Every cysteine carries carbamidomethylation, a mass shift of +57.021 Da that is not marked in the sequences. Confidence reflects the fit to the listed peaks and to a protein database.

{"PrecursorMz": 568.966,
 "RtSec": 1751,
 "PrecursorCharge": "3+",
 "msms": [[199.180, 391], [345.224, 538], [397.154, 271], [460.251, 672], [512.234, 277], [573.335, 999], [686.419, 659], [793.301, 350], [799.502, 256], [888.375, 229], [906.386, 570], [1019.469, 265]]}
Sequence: M(ox)DKGETDLILIDLGR (90%)
PTMs: oxidation on M1
Elemental formula: C72H125N19O26S
Backbone bonds with an ion: 6 of 14
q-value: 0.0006
Precursor neutral mass: 1703.876 Da
Order not shown by the fragments: M1-D7, L13-R15
Fragment annotation:
345.22 → y3
397.15 → b7(2+)
460.25 → y4
573.34 → y5
686.42 → y6
793.30 → b7
799.50 → y7
888.38 → b8-18
906.39 → b8
1019.47 → b9

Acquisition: The sample: material: biological traces on historical clothing; extract: SDS-PAGE single band, trypsin digest. Peptides were produced with trypsin as the protease. Which instrument? Orbitrap Astral.